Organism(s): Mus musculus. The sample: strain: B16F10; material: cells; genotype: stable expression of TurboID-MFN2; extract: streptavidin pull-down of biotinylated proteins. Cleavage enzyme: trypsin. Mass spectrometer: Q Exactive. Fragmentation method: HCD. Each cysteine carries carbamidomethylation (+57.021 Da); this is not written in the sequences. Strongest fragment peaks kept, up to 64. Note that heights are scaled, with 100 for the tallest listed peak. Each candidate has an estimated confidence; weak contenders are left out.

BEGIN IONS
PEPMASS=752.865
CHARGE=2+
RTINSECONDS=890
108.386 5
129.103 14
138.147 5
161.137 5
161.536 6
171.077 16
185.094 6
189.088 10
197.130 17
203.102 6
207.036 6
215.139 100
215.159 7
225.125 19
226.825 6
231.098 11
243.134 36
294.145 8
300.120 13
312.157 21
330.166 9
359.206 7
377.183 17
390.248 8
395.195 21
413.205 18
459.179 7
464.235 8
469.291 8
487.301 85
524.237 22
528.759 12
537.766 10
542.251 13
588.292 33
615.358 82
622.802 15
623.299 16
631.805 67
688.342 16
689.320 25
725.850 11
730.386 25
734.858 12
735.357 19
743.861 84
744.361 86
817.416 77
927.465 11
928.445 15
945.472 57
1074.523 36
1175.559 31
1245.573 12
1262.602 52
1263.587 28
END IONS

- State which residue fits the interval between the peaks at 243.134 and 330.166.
  The spacing comes out at 87.032. That corresponds to serine (S), residue mass 87.032.

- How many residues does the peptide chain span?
  13 residues long.

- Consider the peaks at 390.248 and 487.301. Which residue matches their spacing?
  For a gap of 97.053, the match is proline (P), with residue mass 97.053.

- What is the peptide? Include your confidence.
  ELSTEQSDQPSRK
Probability correct: 0.99

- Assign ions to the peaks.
  215.139 [a2], 744.361 [precursor-NH3^2], 487.301 [y4], 743.861 [precursor-H2O^2], 615.358 [y5], 817.416 [y7], 631.805 [y11^2], 945.472 [y8], 1262.602 [y11], 1074.523 [y9], 243.134 [b2], 588.292 [y10^2], 1175.559 [y10], 730.386 [y6], 312.157 [b3-H2O], 225.125 [b2-H2O], 413.205 [b4-H2O], 171.077 [ST-H2O internal], 623.299 [y11-NH3^2], 688.342 [y12^2], 928.445 [y8-NH3], 622.802 [y11-H2O^2], 129.103 [y1-H2O], 542.251 [b5-H2O], 528.759 [y9-H2O^2], 1245.573 [y11-NH3], 927.465 [y8-H2O], 231.098 [TE internal], 189.088 [ST internal], 537.766 [y9^2], 330.166 [b3], 390.248 [y3], 469.291 [y4-H2O], 464.235 [y8-H2O^2], 185.094 [PS internal], 203.102 [TE-CO internal]

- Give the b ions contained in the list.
  b2 and b3.